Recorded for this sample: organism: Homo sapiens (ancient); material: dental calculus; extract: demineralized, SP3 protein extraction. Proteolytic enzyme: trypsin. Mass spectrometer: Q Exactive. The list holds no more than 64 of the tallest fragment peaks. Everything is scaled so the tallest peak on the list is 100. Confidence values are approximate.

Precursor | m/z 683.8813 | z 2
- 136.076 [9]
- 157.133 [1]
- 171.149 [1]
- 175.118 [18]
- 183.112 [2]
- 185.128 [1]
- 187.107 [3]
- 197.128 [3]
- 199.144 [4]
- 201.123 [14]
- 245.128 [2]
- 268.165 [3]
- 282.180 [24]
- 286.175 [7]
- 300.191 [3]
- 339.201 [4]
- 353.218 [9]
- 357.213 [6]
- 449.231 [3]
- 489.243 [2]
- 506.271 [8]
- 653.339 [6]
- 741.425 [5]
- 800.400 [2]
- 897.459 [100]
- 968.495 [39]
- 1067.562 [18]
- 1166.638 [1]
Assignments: {"y1+": 175.118, "y4+": 506.271, "y5+": 653.339, "y6+": 800.400, "y7+": 897.459, "y7++": 449.231, "y8+": 968.495, "y9+": 1067.562, "y10+": 1166.638, "b2+": 201.123, "b3+": 300.191, "y4-NH3+": 489.243, "b2-H2O+": 183.112, "b3-H2O+": 282.180, "internal VV-CO": 171.149, "internal SV": 187.107, "internal VV": 199.144, "internal PF": 245.128, "internal VAP": 268.165, "internal SVV": 286.175, "internal SVVA": 357.213, "immonium Y": 136.076}
Proposed peptide: ISVVAPFFPYAR
Conf.: high
Mods: none; Precursor mass error: +2.6 ppm; Matched intensity: 92%; Bond coverage: 8 of 11; Precursor neutral mass: 1365.748 Da